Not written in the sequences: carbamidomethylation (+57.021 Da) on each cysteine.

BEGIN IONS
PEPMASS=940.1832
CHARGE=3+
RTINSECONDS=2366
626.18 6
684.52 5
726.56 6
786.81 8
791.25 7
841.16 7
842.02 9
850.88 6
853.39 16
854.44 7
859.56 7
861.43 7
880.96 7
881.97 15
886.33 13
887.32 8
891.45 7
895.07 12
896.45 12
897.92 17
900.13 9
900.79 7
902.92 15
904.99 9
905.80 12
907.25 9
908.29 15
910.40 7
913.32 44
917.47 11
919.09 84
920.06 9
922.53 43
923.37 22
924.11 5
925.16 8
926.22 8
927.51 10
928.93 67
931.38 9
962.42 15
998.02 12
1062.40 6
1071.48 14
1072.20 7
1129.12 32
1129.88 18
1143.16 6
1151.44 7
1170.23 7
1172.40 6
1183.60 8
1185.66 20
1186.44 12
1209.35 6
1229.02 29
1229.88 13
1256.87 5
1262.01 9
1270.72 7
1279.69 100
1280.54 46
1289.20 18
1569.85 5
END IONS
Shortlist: {"NM[Oxidation]TSLDFAEITKTTPEKSLLKPLPK": 0.99}
Elemental formula: C126H212N30O40S
Explained intensity: 27%
Order not shown by the fragments: N1-M2, F7-A8, T11-K12, P15-K25
Peaks accounted for: 684.52 b12^2; 841.16 y15^2; 853.39 y23^3 or b23-H2O^3; 896.45 b8; 897.92 y16^2; 962.42 y17^2 or b17^2; 1071.48 y19^2; 1129.12 y20^2; 1185.66 y21^2; 1229.02 y22^2; 1279.69 y23^2; 1569.85 b14

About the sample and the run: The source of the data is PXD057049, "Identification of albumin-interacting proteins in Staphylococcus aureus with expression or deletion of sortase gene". Sample source (organism): Staphylococcus aureus. Conditions of this sample: genotype: wild type; treatment: albumin bait; extract: albumin pull-down. Enzyme: trypsin. Instrument = LTQ Orbitrap Elite; fragmentation = CID. Low-resolution MS/MS; allow 0.5 m/z on fragment masses.